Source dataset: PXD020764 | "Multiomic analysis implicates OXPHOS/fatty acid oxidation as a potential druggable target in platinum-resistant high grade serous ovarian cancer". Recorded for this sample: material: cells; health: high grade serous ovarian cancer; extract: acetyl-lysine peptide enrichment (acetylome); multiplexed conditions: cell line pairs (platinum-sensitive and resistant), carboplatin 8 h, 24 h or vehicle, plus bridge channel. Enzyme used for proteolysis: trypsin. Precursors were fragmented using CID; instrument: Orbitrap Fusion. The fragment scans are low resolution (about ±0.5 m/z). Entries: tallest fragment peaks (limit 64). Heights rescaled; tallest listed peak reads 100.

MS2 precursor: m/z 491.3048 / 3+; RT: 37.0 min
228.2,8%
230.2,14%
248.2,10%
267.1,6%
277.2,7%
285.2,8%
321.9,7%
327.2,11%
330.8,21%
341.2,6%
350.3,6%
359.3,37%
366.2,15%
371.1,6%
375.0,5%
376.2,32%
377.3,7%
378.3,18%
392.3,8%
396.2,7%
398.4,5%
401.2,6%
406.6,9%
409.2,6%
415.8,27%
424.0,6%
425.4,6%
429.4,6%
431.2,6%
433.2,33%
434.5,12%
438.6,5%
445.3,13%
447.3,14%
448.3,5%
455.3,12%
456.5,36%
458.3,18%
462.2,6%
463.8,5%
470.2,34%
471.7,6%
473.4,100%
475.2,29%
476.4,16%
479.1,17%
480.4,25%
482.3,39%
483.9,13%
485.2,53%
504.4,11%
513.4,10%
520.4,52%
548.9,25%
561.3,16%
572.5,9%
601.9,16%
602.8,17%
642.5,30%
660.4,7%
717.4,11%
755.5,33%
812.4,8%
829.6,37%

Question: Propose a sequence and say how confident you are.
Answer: [TMT6plex]-NAGAVIGK[Acetyl]GGK[TMT6plex] - 90%

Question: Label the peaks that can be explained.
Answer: {"485.2": "precursor-18^3+", "520.4": "b9^2+", "359.3": "y5^2+", "433.2": "y2", "755.5": "b6", "376.2": "y1", "642.5": "b5 or y4-18", "415.8": "y6^2+", "548.9": "b10^2+", "330.8": "y4^2+", "378.3": "b6^2+", "455.3": "b3-17", "717.4": "y5", "812.4": "b7", "660.4": "y4", "377.3": "y1 13C"}

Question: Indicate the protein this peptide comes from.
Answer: Heterogeneous nuclear ribonucleoprotein K (HNRNPK, P61978), residues 53 to 63.

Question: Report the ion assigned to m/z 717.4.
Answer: Ion: y5. m/z: 717.4. Corresponds to the last 5 residues (GKGGK), charge 1+.

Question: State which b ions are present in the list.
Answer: b6, b7, b9 and b10.